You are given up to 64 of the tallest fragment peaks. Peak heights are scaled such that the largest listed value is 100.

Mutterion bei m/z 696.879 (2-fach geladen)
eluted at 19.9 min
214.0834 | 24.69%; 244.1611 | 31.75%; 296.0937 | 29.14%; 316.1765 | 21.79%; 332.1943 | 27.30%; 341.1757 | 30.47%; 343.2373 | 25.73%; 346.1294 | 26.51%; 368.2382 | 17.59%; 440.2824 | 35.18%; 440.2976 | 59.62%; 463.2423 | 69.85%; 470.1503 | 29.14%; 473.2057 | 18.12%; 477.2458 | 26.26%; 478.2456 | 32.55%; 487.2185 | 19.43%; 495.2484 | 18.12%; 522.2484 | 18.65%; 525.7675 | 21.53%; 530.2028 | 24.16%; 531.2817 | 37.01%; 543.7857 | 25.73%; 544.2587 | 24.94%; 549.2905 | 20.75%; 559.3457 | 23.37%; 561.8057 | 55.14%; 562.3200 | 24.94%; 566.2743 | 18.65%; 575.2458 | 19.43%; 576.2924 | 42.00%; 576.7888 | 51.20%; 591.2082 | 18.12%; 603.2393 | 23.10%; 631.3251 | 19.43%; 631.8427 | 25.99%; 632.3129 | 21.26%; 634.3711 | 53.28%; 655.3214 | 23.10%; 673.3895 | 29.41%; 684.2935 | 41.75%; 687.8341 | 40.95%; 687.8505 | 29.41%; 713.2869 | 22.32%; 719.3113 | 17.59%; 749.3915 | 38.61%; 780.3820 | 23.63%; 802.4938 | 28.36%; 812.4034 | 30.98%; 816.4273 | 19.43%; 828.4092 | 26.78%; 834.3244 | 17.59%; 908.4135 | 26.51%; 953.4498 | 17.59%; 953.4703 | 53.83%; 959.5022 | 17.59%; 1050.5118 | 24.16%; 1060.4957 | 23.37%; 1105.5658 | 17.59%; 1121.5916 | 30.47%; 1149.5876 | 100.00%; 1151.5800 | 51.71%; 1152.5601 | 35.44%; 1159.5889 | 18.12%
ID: KISSDLDGHPVPK
Probability: 0.99
Mods: none
Elemental formula: C61H101N17O20
Calculated mass: 1391.7409 Da
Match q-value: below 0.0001
Protein: Transketolase (TKT, P29401)
Protein positions: 102-114
Protein's organism: Homo sapiens
Measured neutral mass: 1391.743 Da
Fragment annotation: b11 = 1149.59; b9 = 953.47; y6 = 634.37; y11 = 1151.58; y11(2+)+i = 576.79; y11(2+) = 576.29; y7 = 749.39; b5 = 531.28; y4 = 440.28; y2 = 244.16; b9(2+) = 477.25; y3 = 343.24; b10 = 1050.51; b10(2+) = 525.77; b8 = 816.43; y9-H2O = 959.50

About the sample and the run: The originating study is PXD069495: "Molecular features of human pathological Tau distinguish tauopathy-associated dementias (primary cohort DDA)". Species of origin: Homo sapiens. Cleavage enzyme: trypsin. What were the spectra measured on? timsTOF Pro.